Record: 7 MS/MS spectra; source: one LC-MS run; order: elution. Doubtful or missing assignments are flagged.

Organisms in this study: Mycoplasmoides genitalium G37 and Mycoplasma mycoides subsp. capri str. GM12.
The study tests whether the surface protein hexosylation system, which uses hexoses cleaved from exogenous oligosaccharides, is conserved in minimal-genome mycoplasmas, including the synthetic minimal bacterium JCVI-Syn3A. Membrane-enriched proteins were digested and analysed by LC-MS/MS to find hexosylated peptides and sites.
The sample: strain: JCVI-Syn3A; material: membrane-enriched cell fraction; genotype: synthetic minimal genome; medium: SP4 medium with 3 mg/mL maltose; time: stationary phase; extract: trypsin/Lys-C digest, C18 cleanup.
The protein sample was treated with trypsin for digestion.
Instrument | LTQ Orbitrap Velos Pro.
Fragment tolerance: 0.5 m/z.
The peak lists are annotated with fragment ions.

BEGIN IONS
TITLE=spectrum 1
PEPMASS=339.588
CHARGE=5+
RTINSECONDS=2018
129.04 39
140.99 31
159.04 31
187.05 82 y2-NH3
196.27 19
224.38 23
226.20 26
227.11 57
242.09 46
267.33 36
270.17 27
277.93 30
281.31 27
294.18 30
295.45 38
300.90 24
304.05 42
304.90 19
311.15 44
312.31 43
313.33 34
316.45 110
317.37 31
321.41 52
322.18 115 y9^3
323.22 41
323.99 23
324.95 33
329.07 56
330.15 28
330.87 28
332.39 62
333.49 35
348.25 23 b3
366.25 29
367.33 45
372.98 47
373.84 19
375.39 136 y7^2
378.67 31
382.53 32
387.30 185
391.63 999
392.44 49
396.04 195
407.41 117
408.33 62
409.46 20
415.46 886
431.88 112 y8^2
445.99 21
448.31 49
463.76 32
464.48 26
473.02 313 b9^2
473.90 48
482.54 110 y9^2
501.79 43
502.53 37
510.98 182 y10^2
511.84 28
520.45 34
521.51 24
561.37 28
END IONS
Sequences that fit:
* LPHVNIGTIGHVDHGK: 99%
Mods: none | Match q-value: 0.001 | Neutral mass: 1692.904 Da | Termini: one end was not made by the enzyme

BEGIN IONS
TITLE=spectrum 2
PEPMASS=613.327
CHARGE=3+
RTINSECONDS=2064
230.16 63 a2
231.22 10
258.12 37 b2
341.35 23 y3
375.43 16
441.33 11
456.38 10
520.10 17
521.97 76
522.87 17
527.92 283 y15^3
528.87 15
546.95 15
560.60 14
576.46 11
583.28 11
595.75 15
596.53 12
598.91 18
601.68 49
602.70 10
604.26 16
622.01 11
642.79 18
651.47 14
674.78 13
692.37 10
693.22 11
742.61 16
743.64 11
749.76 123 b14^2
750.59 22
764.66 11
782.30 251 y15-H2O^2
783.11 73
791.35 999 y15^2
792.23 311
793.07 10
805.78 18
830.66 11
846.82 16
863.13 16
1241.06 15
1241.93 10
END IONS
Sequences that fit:
* [+57.0215]-SLPHVNIGTIGHVDHGK: 65%
Neutral mass: 1836.959 Da

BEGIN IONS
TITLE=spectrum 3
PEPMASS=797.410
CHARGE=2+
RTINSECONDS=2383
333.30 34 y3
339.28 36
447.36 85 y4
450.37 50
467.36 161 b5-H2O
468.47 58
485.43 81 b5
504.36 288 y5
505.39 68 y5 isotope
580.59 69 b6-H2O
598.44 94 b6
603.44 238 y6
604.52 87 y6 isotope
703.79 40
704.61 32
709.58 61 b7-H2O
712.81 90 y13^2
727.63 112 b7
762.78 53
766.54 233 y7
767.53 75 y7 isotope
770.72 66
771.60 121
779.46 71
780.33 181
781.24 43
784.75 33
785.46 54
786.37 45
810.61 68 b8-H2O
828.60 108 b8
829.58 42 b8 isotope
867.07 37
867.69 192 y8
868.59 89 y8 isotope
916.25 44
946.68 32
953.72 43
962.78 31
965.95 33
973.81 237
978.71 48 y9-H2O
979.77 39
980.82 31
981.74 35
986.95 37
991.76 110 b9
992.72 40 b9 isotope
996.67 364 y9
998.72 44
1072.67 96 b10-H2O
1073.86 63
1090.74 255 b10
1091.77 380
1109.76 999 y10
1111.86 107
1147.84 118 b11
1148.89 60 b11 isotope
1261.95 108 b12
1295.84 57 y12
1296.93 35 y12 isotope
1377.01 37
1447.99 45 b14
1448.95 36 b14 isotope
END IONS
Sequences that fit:
* GIQSVLETYVGNDAK: 99%
Mods: none | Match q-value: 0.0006 | Neutral mass: 1592.805 Da | Termini: one end was not made by the enzyme

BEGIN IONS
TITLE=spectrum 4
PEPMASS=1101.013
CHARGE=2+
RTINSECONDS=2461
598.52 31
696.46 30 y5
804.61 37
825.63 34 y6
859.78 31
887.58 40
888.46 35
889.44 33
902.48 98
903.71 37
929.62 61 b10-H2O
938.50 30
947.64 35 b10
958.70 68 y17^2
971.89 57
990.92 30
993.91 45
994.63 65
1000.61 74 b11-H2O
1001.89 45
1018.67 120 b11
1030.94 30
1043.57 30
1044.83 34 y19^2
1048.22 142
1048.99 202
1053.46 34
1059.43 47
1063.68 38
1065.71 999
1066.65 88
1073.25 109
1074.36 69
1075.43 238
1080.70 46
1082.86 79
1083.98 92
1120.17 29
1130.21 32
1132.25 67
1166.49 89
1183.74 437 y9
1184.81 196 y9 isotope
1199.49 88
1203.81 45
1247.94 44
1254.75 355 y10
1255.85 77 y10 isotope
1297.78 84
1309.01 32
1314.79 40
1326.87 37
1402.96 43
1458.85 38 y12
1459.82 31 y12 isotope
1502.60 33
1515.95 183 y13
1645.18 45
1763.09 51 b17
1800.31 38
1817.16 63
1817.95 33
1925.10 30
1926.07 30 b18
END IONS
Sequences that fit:
* ITAVGDEGGFAPNFEWAYEK: 99%
Mods: none | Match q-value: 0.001 | Neutral mass: 2200.011 Da | Termini: one end was not made by the enzyme

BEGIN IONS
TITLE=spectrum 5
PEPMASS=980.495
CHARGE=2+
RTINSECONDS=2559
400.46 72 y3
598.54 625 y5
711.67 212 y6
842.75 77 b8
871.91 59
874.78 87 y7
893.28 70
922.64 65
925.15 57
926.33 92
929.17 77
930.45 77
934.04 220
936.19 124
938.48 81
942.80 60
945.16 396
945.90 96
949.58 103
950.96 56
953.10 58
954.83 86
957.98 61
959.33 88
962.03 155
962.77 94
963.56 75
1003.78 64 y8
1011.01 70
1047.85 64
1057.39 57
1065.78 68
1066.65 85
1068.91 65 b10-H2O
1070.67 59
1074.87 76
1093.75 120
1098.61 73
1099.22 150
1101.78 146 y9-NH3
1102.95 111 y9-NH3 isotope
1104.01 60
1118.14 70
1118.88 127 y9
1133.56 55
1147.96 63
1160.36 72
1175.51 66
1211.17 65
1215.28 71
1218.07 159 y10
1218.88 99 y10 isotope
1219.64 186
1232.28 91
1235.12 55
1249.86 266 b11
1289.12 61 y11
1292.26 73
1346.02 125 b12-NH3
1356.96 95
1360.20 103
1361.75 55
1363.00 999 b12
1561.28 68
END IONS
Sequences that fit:
* INELMAAVDEYIPTPQR: 99%
Mods: none | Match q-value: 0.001 | Neutral mass: 1958.975 Da | Termini: one end was not made by the enzyme

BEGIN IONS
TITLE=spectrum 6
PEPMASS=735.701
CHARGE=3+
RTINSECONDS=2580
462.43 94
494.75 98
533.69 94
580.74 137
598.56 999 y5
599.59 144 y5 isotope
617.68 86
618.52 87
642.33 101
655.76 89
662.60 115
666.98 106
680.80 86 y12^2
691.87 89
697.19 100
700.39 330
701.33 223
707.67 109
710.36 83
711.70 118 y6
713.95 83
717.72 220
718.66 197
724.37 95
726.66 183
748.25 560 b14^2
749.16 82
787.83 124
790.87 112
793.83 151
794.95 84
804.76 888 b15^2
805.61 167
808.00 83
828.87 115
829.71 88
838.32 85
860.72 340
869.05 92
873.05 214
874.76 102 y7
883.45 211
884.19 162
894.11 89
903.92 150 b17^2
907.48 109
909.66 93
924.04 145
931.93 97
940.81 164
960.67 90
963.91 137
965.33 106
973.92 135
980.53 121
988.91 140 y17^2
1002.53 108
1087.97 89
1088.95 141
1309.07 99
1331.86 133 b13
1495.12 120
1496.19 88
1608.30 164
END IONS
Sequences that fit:
* TGAINELM[+15.9949]AAVDEYIPTPQR: 60%
Neutral mass: 2204.081 Da

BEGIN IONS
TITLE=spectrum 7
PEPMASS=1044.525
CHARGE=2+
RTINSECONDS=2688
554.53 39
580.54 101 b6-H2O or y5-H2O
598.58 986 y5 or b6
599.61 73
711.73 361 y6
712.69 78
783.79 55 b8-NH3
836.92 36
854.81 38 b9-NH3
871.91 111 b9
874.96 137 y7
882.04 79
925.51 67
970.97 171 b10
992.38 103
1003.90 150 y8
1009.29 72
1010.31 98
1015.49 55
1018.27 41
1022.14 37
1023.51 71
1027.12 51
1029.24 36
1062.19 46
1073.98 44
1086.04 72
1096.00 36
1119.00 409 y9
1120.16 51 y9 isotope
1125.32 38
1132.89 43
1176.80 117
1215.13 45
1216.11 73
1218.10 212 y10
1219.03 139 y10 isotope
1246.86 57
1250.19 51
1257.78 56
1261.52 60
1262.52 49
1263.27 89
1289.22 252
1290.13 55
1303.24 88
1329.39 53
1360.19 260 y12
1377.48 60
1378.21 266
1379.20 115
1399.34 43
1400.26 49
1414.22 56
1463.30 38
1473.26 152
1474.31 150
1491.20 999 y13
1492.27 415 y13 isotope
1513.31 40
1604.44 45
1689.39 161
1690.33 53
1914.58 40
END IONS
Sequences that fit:
* GAINELMAAVDEYIPTPQR: 40%
Neutral mass: 2087.035 Da